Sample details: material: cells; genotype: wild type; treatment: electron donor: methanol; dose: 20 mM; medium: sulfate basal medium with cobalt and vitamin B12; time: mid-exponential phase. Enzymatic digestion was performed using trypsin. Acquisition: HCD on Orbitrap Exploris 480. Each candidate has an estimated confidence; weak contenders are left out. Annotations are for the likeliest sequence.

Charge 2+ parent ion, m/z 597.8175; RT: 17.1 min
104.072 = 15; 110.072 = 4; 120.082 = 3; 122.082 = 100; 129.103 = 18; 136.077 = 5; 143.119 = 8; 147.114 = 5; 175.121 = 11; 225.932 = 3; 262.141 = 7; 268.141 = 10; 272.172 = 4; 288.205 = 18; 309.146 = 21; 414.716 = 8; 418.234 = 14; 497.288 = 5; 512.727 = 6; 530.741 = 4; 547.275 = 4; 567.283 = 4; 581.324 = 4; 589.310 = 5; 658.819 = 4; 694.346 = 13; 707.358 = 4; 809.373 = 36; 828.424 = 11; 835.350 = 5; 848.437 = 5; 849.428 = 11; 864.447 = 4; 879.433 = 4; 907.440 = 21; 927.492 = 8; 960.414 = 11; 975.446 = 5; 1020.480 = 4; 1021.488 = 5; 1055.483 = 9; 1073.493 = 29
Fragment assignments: y(1) at 175.121, b(2) at 268.141, y(2) at 288.205, y(7)++ at 414.716, precursor-NH3++ at 589.310, b(6) at 707.358, y(7) at 828.424, a(8) at 879.433, b(8) at 907.440, y(8) at 927.492
Peptide matches:
1) [-17.0265]-QRVPENAEIR	0.99
PTMs: cyclisation to pyroglutamate on the N-terminus
Molecular formula: C50H83N17O17
Mass error: +4.3 ppm
Intensity explained: 21%
Backbone bonds with an ion: 5 of 9
Protein match: Peptidase M48 (C3Y92_07035, A0A4P6HPC3)
Protein positions: 406-415
Observed mass: 1193.620 Da
Residues the ladder does not order: Q1-R2, P4-N6, A7-E8